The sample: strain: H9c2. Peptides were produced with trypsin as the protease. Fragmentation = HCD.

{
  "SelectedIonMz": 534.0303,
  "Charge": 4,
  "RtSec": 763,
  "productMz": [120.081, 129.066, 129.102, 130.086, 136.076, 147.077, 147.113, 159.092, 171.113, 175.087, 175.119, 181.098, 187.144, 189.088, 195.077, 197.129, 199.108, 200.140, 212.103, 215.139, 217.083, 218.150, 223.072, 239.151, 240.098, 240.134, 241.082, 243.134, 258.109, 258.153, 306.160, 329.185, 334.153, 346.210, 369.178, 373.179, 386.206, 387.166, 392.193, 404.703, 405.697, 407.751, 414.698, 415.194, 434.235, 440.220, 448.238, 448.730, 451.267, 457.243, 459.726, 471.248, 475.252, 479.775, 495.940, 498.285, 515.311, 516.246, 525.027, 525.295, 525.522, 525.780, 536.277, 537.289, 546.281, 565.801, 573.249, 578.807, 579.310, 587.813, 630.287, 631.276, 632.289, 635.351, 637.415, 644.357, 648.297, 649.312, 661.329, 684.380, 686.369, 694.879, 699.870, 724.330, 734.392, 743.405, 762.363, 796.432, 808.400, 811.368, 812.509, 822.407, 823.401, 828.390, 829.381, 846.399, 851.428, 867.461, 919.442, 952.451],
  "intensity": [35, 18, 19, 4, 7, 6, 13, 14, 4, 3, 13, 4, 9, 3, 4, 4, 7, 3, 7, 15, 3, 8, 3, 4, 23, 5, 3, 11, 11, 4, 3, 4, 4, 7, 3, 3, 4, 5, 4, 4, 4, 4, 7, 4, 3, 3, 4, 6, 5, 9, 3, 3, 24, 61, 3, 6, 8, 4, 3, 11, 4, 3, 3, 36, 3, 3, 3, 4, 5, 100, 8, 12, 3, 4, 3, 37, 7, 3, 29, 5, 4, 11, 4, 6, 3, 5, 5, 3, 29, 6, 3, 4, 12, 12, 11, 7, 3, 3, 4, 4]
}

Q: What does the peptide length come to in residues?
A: Its length is 19 residues.

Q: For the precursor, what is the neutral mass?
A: A neutral mass of 2132.092 Da follows from (m/z − 1.00728) × 4.

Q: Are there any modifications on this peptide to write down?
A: The answer is no.

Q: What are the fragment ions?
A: 175.119 [y1 +R], 515.311 [y4 +PSR], 258.153 [y4^2], 407.751 [y7^2 +LSV], 451.267 [y8^2 +S], 479.775 [y9^2 +G], 537.289 [y10^2 +D], 587.813 [y11^2 +T], 644.357 [y12^2 +I], 694.879 [y13^2 +T], 743.405 [y14^2 +P], 495.940 [y14^3], 386.206 [b3 +QKE], 648.297 [b5 +FD], 373.179 [b6^2 +P], 846.399 [b7 +T], 498.285 [y4-NH3], 684.380 [y6-NH3], 578.807 [y11-H2O^2], 635.351 [y12-H2O^2], 686.369 [y13-NH3^2], 734.392 [y14-H2O^2], 239.151 [b2-H2O], 240.134 [b2-NH3], 120.081 [b2-H2O^2], 369.178 [b3-NH3], 516.246 [b4-NH3], 630.287 [b5-H2O], 631.276 [b5-NH3], 828.390 [b7-H2O], 829.381 [b7-NH3], 414.698 [b7-H2O^2], 415.194 [b7-NH3^2], 171.113 [int PT-CO], 181.098 [int PT-H2O], 187.144 [int TI-CO], 189.088 [int TD-CO], 197.129 [int VP], 199.108 [int PT], 215.139 [int TI], 217.083 [int TD], 579.310 [y11-H2O^2 isotope]

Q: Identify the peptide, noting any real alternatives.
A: QKEFDPTITDGSLSVPSRR - 99%

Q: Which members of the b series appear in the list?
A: b3, b5, b6 and b7.